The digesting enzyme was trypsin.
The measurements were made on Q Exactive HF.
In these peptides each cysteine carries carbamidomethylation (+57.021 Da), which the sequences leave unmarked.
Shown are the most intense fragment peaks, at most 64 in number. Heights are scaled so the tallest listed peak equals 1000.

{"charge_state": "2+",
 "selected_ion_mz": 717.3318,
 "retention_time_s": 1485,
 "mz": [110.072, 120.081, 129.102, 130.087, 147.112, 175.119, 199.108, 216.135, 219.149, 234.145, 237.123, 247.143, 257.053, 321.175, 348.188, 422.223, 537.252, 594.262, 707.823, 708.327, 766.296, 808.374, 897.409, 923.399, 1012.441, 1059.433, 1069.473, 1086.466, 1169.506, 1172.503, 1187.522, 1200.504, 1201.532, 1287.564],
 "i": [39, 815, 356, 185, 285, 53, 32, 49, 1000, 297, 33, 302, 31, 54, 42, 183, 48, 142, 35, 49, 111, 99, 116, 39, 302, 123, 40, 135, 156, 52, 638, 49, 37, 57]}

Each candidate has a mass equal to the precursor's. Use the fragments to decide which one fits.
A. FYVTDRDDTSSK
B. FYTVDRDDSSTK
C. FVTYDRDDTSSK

FVTYDRDDTSSK, listed as C. In terms of matched b and y ions, the counts are 11 for A, 8 for B and 16 for C.

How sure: 0.99
Matched peaks: 147.112 = y1, 234.145 = y2, 321.175 = y3, 422.223 = y4, 537.252 = y5, 808.374 = y7, 923.399 = y8, 1086.466 = y9, 1187.522 = y10, 594.262 = y10²⁺, 247.143 = b2, 348.188 = b3, 897.409 = b7, 1012.441 = b8, 1200.504 = b10, 1287.564 = b11, 129.102 = y1-H2O, 130.087 = y1-NH3, 216.135 = y2-H2O, 1169.506 = y10-H2O, 219.149 = a2, 708.327 = prec-H2O²⁺, 120.081 = imm. F